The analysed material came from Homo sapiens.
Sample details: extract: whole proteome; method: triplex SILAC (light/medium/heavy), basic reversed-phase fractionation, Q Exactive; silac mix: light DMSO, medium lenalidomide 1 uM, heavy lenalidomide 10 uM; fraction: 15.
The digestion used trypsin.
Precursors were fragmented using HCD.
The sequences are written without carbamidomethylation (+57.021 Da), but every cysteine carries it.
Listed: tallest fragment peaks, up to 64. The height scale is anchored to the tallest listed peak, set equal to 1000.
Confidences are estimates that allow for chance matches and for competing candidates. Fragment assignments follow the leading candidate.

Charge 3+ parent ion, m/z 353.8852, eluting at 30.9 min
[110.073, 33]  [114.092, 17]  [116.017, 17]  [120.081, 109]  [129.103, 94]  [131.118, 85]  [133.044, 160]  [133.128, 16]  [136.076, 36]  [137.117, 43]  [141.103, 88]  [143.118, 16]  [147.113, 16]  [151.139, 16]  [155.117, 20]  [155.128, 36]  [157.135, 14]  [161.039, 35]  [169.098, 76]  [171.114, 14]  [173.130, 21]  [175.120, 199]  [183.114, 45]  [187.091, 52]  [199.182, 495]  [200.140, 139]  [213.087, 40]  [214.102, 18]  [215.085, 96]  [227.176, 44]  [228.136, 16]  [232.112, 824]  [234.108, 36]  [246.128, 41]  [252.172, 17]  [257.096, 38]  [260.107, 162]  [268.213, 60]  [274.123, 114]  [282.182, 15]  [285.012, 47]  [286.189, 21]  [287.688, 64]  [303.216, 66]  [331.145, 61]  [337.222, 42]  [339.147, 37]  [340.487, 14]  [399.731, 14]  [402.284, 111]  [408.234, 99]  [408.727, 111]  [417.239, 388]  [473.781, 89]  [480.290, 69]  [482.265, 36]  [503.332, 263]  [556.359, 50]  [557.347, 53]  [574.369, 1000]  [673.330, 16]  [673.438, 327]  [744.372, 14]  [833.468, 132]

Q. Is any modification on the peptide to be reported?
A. No, there is none to report.

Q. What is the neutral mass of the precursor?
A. A neutral mass of 1058.634 Da follows from (m/z − 1.00728) × 3.

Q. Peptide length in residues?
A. 9 residues in total.

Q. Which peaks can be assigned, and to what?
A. y1 = 175.12 | y2 = 303.22 | y3 = 402.28 | y4 = 503.33 | y4(2+) = 252.17 | y5 = 574.37 | y5(2+) = 287.69 | y6 = 673.44 | y6(2+) = 337.22 | y7 = 833.47 | y7(2+) = 417.24 | y8(2+) = 473.78 | b2 = 227.18 | y2-17 = 286.19 | y5-18 = 556.36 | y5-17 = 557.35 | y7-18(2+) = 408.23 | y7-17(2+) = 408.73 | a2 = 199.18 | VA-28 internal = 143.12 | VA internal = 171.11 | CV-28 internal = 232.11 | IC-28 internal = 246.13 | CV internal = 260.11 | IC internal = 274.12 | CVA internal = 331.15 | immonium C(cam) = 133.04

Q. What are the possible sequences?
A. LICVATVKR, probability 0.99

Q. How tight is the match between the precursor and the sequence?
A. We calculate m/z 353.8830, so the error is +6.3 ppm.